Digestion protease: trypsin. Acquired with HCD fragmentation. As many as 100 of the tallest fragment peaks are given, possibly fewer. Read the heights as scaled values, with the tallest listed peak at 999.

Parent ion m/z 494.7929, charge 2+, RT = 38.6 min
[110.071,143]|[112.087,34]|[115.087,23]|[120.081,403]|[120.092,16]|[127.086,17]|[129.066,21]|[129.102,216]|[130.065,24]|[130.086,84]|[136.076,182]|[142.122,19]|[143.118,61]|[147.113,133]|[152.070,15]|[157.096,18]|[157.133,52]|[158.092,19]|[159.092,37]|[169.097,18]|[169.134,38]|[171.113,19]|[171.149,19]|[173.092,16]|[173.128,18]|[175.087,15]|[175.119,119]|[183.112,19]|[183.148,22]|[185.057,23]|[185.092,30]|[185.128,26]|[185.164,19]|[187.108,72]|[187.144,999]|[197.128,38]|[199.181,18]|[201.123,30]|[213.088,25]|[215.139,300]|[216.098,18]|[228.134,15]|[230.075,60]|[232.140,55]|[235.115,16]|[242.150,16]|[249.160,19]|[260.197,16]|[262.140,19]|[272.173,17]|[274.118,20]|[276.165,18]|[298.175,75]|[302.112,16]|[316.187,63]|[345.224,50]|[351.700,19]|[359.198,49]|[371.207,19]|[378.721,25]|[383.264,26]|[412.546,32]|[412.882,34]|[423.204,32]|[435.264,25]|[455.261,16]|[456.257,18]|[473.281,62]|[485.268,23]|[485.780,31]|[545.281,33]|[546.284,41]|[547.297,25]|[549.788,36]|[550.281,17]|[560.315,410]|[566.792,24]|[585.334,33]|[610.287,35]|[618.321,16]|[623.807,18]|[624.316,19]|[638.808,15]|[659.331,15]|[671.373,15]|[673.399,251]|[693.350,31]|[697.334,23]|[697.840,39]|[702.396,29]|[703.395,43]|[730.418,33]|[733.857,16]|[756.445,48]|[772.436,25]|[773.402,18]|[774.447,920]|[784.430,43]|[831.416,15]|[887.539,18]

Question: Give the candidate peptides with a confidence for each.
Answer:
1. TLTLSQIGR (0.99)

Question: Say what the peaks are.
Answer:
187.144  a2
774.447  y7
560.315  y5
215.139  b2
673.399  y6
175.119  y1
298.175  b3-H2O
316.187  b3
473.281  y4
143.118  int. IG-CO
232.140  y2
345.224  y3
197.128  b2-H2O
112.087  Imm-R-NH3
201.123  int. LS
378.721  y7-H2O 2+
435.264  y8-H2O 2+
158.092  y1-NH3
183.112  int. LS-H2O
171.113  int. IG
456.257  y4-NH3
216.098  int. SQ
173.128  int. LS-CO
242.150  int. QI

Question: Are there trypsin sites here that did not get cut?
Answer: The peptide contains none.

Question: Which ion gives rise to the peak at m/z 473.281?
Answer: Ion y4 is the peak at m/z 473.281: the last 4 residues (QIGR), charge 1+.

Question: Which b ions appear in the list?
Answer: b2 and b3.